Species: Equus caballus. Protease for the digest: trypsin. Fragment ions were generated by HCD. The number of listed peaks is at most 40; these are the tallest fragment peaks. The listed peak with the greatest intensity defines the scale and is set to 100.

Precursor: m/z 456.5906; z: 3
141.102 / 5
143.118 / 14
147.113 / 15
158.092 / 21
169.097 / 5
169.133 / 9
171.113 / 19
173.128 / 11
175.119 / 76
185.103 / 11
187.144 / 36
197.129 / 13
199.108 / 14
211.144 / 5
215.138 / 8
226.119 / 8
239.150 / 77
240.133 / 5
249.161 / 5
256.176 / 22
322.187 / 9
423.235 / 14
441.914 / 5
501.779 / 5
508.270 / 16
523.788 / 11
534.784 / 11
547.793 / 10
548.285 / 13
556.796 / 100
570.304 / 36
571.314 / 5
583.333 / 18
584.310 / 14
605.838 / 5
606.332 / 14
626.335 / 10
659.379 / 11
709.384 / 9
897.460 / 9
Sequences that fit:
  VRPTSTRFTFR: 99%
PTMs: none; Monoisotopic mass: 1366.7470 Da; Matched intensity: 66%; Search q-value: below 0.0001; From protein: Inositol-3-phosphate synthase 1 (ISYNA1, H9H004); Location: 77-87; Taxon: Equus caballus
Peak labels: 158.09 y1-NH3, 171.11 internal PT-CO, 175.12 y1, 199.11 internal PT, 239.15 b2-NH3, 256.18 b2, 322.19 y2, 423.24 y3, 508.27 y8(2+), 523.79 b9(2+), 547.79 y9-H2O(2+), 548.29 y9-NH3(2+), 556.80 y9(2+), 570.30 y4, 626.34 y10-NH3(2+), 709.38 y5-NH3, 897.46 y7-NH3